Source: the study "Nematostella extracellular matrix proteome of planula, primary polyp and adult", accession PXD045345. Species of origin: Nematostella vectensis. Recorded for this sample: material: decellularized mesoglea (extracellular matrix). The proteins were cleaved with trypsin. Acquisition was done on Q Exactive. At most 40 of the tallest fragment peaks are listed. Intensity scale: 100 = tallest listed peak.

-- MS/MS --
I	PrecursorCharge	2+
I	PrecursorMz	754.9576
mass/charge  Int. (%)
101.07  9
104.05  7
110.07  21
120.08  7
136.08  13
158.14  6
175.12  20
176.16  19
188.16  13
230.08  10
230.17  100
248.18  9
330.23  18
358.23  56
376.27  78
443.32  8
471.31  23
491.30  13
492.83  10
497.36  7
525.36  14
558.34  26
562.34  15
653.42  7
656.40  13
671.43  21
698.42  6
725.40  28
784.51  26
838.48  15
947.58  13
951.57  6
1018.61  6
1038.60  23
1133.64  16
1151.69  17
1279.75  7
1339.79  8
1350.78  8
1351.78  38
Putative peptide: (tmt)-QISLLYADK(tmt)
Estimated confidence: 0.99
Lower-ranked matches: none
PTMs: a TMT 6/10/11-plex tag on the N-terminus and a TMT 6/10/11-plex tag on K9; Molecular formula: C64[13C]8H119N13[15N]2O19; Error: -0.6 ppm; Intensity explained: 71%; Cleavages seen: 8 of 8; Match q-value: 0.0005; Neutral mass: 1507.901 Da; Order taken from the database: none
Peaks accounted for:
101.07 imm Q
136.08 imm Y
230.17 whole tag
330.23 a1
358.23 b1
376.27 y1
443.32 a2
471.31 b2
491.30 y2
558.34 b3
562.34 y3
653.42 b4-H2O
671.43 b4
725.40 y4
784.51 b5
838.48 y5
947.58 b6
951.57 y6
1018.61 b7
1038.60 y7
1133.64 b8
1151.69 y8